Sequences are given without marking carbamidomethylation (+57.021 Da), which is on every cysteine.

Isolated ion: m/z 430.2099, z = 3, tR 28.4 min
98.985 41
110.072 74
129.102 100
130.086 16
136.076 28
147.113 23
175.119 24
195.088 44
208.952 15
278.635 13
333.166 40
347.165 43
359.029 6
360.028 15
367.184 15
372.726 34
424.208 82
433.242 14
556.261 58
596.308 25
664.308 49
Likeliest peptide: RFHDHYGQTK
Confidence: 90%
Mods: none; Molecular formula: C57H81N19O16; Monoisotopic mass: 1287.6109 Da; Error: -2.3 ppm; From protein: 3-beta hydroxysteroid dehydrogenase/isomerase family protein (PP_0918, Q88PD2); Residues: 133-142; Protein's organism: Pseudomonas putida; Order not fixed by the main ion series: R1-D4, G7-T9
Labelled peaks: 129.102 is y1-H2O, 424.208 is prec-H2O^3+, 110.072 is immonium H, 556.261 is b4, 347.165 is b5^2+, 136.076 is immonium Y, 596.308 is y5, 147.113 is y1, 130.086 is y1-NH3, 367.184 is y6^2+, 433.242 is y4, 278.635 is b4^2+

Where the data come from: The biological source of the sample is Pseudomonas putida KT2440. The sample: strain: PaW85 (KT2440 isogenic); material: whole cells; genotype: truA deletion; medium: M9 glucose + casamino acids; time: mid-log phase. Digest: trypsin. The peptides were measured on LTQ Orbitrap XL.